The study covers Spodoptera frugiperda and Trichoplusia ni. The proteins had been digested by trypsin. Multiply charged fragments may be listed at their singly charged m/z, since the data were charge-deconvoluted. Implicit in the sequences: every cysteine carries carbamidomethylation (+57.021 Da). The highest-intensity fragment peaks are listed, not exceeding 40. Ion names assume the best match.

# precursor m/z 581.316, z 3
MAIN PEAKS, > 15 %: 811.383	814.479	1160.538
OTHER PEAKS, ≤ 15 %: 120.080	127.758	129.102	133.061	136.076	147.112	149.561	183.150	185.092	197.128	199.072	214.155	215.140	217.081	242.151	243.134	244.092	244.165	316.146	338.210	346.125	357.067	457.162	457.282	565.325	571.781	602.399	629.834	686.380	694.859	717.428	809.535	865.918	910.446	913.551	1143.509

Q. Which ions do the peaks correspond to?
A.
* 129.102 = y1-H2O
* 147.112 = y1
* 197.128 = int. VP
* 199.072 = int. ES-H2O
* 214.155 = a2
* 215.140 = int. LE-CO
* 217.081 = int. ES
* 242.151 = b2
* 243.134 = int. LE
* 338.210 = b3-NH3
* 346.125 = int. EES
* 457.282 = y8²⁺
* 602.399 = y5
* 629.834 = y11²⁺
* 717.428 = y6
* 811.383 = b7-H2O
* 814.479 = y7
* 910.446 = b8-H2O
* 913.551 = y8

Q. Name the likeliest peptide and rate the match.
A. QLLEESEVPDTVVRK
Estimated confidence: firm

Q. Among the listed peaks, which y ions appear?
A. y1, y5, y6, y7, y8 and y11.

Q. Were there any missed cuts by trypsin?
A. Cleavage was missed after R14, for a total of 1.

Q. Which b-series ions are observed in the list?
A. b2.